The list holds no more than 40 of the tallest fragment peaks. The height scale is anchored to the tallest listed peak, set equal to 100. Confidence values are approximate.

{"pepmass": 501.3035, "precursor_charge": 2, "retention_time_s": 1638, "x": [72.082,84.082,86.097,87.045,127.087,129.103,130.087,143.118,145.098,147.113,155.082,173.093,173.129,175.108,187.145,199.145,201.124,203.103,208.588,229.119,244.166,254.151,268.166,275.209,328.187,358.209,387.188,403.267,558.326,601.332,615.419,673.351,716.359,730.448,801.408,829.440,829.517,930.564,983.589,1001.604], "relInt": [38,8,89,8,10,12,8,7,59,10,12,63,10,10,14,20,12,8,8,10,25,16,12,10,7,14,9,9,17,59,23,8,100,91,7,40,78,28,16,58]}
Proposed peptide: ATVDIVQKK (0.99)
Formula: C44H80N12O14
Explained intensity: 66%
Bonds covered: 7 of 8
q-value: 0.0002
Protein match: AP-4 complex subunit beta-1 (AP4B1, Q9Y6B7)
Protein's organism: Homo sapiens
Measured neutral mass: 1000.592 Da
Marked peaks: 72.082 [imm(V)], 84.082 [imm(K-NH3)], 86.097 [imm(L/I)], 129.103 [y_1-H2O], 130.087 [y_1-NH3], 145.098 [a_2], 147.113 [y_1], 155.082 [b_2-H2O], 173.093 [b_2], 173.129 [internal TV-CO], 201.124 [internal TV], 229.119 [internal DI], 244.166 [a_3], 254.151 [b_3-H2O], 275.209 [y_2], 328.187 [internal VDI], 387.188 [b_4], 403.267 [y_3], 615.419 [y_5], 730.448 [y_6], 829.517 [y_7], 930.564 [y_8], 1001.604 [precursor]
Probably co-isolated: ATIDGSVNPK, charge 2, m/z 501.27; its peaks: 358.209 [y_3], 601.332 [y_6], 716.359 [y_7], 829.440 [y_8]

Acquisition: The material is from Homo sapiens. No protease step here; the peptides were measured undigested. Instrument of acquisition: orbitrap.